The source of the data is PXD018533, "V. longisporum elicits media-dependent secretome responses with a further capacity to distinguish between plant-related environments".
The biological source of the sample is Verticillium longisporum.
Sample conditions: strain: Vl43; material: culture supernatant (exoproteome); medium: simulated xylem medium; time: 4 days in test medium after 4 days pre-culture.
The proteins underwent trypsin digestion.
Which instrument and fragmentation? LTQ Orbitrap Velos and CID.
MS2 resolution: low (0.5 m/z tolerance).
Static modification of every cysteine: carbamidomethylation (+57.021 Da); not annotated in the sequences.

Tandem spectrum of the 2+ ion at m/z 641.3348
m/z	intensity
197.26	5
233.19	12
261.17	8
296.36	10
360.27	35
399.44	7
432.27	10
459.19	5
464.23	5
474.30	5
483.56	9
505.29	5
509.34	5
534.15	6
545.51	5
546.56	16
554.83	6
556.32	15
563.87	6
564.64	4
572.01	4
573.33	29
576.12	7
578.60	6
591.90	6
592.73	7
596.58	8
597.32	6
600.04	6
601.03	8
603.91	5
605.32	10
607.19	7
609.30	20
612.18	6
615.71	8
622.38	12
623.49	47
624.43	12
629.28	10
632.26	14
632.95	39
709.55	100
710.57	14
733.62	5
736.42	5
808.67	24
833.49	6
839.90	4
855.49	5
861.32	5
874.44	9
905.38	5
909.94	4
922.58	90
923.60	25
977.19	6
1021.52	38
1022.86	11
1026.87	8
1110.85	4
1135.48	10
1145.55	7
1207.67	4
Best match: M(ox)LVNVYNGSLR
Certainty: very high, 99%
Modified residues: oxidation on M1
Elemental formula: C55H92N16O17S
Monoisotopic mass: 1280.6547 Da
Mass error: +0.3 ppm
Bond coverage: 6 of 10
Stretches of unproven order: M1-L2, G8-R11
Matched peaks: 432.27 = y4 | 546.56 = y5 | 709.55 = y6 | 808.67 = y7 | 922.58 = y8 | 1021.52 = y9 | 261.17 = b2 | 360.27 = b3 | 474.30 = b4 | 573.33 = b5 | 736.42 = b6 | 556.32 = b5-NH3 | 833.49 = b7-NH3 | 233.19 = a2 | 632.26 = prec-H2O++ | 710.57 = y6 13C | 923.60 = y8 13C